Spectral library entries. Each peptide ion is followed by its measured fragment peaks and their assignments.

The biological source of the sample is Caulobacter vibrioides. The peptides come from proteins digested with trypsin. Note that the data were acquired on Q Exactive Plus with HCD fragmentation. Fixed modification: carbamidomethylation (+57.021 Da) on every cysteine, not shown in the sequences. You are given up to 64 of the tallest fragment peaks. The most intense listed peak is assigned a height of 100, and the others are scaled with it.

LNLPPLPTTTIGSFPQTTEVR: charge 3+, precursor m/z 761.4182
(175.119 : 11.9) y1
(183.112 : 5.5)
(187.144 : 3.8)
(200.140 : 5.5) a2
(211.108 : 6.2) b2-NH3
(226.118 : 6.7) int PQ
(228.114 : 5.4)
(228.134 : 77.0) b2
(228.261 : 4.7)
(228.279 : 4.4)
(274.187 : 18.8) y2
(300.156 : 4.0) int PTT
(308.196 : 21.7) int LPP
(341.217 : 16.5) b3
(374.614 : 3.7)
(383.189 : 3.6)
(406.718 : 4.6) y7-H2O++
(407.209 : 4.0) y7-NH3++
(415.722 : 34.8) y7++
(504.277 : 4.9) y4
(605.324 : 7.7) y5
(648.406 : 16.3) b6
(672.371 : 5.7)
(690.381 : 7.5)
(733.388 : 5.1) y6
(803.470 : 6.2)
(830.434 : 100.0) y7
(947.523 : 7.6)
(971.523 : 26.2) y18++
(1064.543 : 11.3) y9
(1121.555 : 40.9) y10
(1234.652 : 11.9) y11
Confidence in the match: 0.99

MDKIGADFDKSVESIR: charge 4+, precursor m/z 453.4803
(129.102 : 100.0)
(159.077 : 10.9)
(159.092 : 10.1)
(171.076 : 9.6)
(173.128 : 16.5)
(175.119 : 48.1) y1
(185.165 : 10.5)
(199.071 : 11.5)
(201.122 : 7.6)
(209.092 : 11.7)
(226.119 : 24.7)
(244.128 : 28.2) y4-NH3++
(288.202 : 11.0) y2
(294.144 : 7.6)
(312.156 : 11.7)
(359.241 : 26.4)
(375.235 : 32.0) y3
(449.217 : 9.5) prec-NH3++++
(474.269 : 51.2)
(475.269 : 88.8)
(504.279 : 28.2) y4
(540.783 : 8.4) y9++
(573.335 : 13.3)
(574.341 : 43.2)
(598.310 : 8.9) y10++
(662.330 : 33.3) y12++
(688.423 : 13.2)
(690.376 : 49.3) y6
(818.476 : 10.8) y7
Confidence in the match: 0.99

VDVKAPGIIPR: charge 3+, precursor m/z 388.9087
(84.081 : 18.5) Imm-K-NH3
(86.097 : 80.8) Imm-L/I
(89.060 : 5.1)
(112.087 : 1.4) Imm-R-NH3
(129.102 : 100.0)
(133.086 : 6.7)
(136.589 : 3.1) y2++
(140.082 : 1.3)
(141.101 : 1.9) int AP-CO
(142.086 : 1.3)
(143.117 : 2.7)
(155.081 : 1.2) int PG
(155.118 : 8.4)
(169.097 : 12.9) int AP
(175.119 : 23.7) y1
(177.112 : 2.5)
(182.129 : 3.7)
(187.108 : 28.8) a2
(199.180 : 2.3)
(200.138 : 4.7) int KA
(212.139 : 2.5)
(215.102 : 16.6) b2
(223.063 : 3.3)
(228.135 : 11.6)
(228.170 : 11.1) int VK
(229.077 : 1.0)
(254.160 : 1.1) y2-H2O
(255.145 : 12.7) y2-NH3
(268.167 : 4.7) int PGI
(272.171 : 56.0) y2
(281.196 : 2.1)
(299.207 : 8.2) int VKA
(309.192 : 2.6)
(325.188 : 2.1) b7-H2O++
(326.710 : 25.4) y6++
(327.208 : 8.3)
(339.204 : 2.7) int APGI
(343.197 : 3.9) int DVK
(354.213 : 3.7) int KAPG
(362.229 : 1.3) y7++
(371.226 : 1.4)
(381.248 : 2.4) int PGII
(382.207 : 1.2)
(385.255 : 21.0) y3
(396.225 : 7.5)
(414.183 : 1.1)
(414.234 : 17.7) int DVKA
(426.276 : 10.6) y8++
(442.266 : 1.1) b4
(453.283 : 1.1)
(467.298 : 3.2) y9-NH3++
(475.810 : 3.2) y9++
(495.291 : 1.4) b5-H2O
(498.338 : 7.0) y4
(513.302 : 5.9) b5
(533.326 : 4.9) y10++
(555.361 : 17.5) y5
(649.366 : 1.1) b7-H2O
(652.413 : 83.5) y6
(667.378 : 9.7) b7
(723.321 : 1.4)
(723.450 : 36.6) y7
(780.460 : 5.7) b8
(851.548 : 7.4) y8
Confidence in the match: 0.99